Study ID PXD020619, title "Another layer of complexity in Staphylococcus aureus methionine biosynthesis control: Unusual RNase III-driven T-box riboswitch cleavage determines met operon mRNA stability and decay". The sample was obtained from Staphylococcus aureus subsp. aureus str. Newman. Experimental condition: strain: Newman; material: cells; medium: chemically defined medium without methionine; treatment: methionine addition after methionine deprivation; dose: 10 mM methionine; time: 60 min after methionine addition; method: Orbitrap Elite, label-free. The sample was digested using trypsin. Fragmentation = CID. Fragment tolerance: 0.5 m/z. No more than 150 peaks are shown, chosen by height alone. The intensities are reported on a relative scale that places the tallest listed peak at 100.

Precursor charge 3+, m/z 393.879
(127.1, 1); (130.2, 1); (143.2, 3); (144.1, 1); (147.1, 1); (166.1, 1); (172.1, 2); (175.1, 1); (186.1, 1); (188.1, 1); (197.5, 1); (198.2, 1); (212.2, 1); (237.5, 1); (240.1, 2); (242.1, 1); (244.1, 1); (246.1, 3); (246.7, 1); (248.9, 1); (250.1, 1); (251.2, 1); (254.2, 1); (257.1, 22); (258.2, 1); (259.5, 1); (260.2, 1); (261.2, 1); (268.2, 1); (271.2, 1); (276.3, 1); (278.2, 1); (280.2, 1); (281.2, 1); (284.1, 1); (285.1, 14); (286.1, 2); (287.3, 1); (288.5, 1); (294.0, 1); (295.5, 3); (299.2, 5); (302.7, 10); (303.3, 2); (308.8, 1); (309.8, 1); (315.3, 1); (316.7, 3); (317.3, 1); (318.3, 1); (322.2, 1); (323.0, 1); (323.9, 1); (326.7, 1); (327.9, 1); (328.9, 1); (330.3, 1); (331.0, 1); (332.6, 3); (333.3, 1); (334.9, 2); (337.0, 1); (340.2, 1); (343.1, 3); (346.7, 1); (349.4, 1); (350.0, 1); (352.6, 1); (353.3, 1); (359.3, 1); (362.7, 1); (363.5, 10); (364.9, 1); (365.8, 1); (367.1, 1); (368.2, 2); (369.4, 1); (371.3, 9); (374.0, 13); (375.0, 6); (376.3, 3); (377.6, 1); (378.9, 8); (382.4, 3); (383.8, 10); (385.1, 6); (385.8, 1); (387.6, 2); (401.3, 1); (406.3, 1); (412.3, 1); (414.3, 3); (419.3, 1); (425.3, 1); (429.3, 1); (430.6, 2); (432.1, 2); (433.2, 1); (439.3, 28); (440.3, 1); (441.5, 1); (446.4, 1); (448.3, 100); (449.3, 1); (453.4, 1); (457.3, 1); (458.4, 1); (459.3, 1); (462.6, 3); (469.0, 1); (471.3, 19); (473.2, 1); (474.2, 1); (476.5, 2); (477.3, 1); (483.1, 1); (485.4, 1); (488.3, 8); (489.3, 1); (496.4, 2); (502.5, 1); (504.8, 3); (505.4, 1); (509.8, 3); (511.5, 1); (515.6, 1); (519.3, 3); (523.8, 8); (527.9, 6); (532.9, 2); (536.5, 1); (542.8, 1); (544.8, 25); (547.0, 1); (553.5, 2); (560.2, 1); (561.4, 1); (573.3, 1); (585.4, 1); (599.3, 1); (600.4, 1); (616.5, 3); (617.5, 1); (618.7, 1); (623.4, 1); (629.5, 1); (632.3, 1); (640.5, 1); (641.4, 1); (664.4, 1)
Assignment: (+57.02)-NIENGVAHIR
Probability correct: 0.85
Also possible: nothing close
Mods: carbamidomethylation on the N-terminus | Elemental formula: C49H82N18O16 | Monoisotopic mass: 1178.6156 Da | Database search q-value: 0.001 | Protein's organism: Staphylococcus aureus | Measured neutral mass: 1178.615 Da
Annotated peaks:
496.4 y4
383.8 y7++
448.3 y8++
504.8 y9++
285.1 b2
414.3 b3
439.3 y8-H2O++
257.1 a2